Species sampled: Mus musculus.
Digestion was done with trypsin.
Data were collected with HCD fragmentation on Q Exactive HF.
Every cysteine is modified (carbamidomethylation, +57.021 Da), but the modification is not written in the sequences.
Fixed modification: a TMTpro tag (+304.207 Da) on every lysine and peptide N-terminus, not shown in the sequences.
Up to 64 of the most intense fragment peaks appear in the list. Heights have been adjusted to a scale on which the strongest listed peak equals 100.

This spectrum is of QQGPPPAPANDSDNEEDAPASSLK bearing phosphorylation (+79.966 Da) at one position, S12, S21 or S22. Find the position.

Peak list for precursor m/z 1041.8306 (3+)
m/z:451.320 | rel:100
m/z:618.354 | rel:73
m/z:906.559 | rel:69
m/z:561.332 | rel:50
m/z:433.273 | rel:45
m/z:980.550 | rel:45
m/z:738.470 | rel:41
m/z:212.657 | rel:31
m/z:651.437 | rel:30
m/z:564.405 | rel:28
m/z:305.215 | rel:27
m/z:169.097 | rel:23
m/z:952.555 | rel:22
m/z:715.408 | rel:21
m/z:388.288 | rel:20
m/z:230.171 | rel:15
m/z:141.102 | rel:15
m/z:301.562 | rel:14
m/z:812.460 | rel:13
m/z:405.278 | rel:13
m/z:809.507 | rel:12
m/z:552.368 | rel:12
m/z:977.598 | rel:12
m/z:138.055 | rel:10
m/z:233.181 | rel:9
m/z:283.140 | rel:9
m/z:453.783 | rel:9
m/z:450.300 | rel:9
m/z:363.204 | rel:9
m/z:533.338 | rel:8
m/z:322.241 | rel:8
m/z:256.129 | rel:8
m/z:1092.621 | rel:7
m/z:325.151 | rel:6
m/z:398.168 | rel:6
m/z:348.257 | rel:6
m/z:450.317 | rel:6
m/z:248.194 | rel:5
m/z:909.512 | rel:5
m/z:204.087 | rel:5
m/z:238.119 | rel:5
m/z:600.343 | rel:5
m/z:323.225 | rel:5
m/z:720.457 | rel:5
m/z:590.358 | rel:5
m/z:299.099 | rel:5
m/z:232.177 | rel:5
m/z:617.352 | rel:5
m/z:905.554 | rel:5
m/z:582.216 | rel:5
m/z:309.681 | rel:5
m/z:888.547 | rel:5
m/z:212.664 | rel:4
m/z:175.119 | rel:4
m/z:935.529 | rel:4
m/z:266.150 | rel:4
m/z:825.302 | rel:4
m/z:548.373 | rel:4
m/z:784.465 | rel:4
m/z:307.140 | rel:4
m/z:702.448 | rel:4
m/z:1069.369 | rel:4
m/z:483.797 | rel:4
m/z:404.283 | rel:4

The ions y4 at 738.470, y5 at 809.507 and y6 at 906.559 fit S12 and not S21. y3 at 651.437, y4 at 738.470 and y6 at 906.559 will fit S12 but will not fit S22. S12 carries the modification: QQGPPPAPANDS[Phospho]DNEEDAPASSLK.

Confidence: 0.99
Labelled peaks: 451.320 (y1); 564.405 (y2); 651.437 (y3); 738.470 (y4); 809.507 (y5); 906.559 (y6); 453.783 (y6 2+); 977.598 (y7); 1092.621 (y8); 433.273 (b1); 561.332 (b2); 618.354 (b3); 715.408 (b4); 812.460 (b5); 909.512 (b6); 980.550 (b7); 720.457 (y4-H2O); 888.547 (y6-H2O); 600.343 (b3-H2O); 405.278 (a1); 533.338 (a2); 590.358 (a3); 784.465 (a5); 952.555 (a7); 141.102 (internal PA-CO); 169.097 (internal PA); 238.119 (internal PAS-H2O); 256.129 (internal PAS); 266.150 (internal PPA); 283.140 (internal QGP); 363.204 (internal PPPA); 398.168 (internal PAND); 305.215 (whole tag)